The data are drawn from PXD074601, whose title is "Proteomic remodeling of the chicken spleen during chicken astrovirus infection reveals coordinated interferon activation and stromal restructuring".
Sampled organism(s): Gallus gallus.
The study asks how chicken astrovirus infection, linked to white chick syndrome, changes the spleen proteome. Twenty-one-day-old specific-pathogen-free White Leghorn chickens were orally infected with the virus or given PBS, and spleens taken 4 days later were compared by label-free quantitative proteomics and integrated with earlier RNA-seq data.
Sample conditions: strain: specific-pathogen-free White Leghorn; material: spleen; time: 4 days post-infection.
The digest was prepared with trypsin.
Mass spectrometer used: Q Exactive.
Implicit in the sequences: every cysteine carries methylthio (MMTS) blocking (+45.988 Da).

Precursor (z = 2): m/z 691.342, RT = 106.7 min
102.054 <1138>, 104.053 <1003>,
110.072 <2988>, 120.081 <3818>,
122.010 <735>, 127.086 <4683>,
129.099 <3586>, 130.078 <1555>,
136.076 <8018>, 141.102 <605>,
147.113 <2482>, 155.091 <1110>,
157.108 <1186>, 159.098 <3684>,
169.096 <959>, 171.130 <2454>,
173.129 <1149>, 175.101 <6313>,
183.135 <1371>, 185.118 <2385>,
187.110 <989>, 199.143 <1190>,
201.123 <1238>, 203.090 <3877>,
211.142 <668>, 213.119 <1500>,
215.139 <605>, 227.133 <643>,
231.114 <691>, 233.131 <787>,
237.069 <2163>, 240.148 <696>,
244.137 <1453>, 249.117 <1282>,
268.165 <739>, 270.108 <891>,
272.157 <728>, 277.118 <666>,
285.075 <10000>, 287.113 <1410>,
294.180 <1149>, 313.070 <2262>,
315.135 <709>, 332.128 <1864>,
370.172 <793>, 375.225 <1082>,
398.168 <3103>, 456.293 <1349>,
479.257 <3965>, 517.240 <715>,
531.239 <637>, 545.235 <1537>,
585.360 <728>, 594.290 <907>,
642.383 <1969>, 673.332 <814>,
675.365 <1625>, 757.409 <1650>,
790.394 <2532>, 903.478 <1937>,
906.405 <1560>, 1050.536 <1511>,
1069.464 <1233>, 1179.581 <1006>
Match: AMEFLDGDSGVLK
Match probability: 90%
Formula: C60H96N14O21S | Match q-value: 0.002 | From protein: Copine-3 (CPNE1, A0A8V0ZZN9) | Protein positions: 461-473 | Protein's organism: Gallus gallus | Measured neutral mass: 1380.669 Da | Residues whose order the peaks leave open: A1-M2, G7-L12
Identified fragments: 102.054 is immonium E; 104.053 is immonium M; 120.081 is immonium F; 147.113 is y1; 332.128 is b3; 675.365 is y7; 790.394 is y8; 903.478 is y9; 1179.581 is y11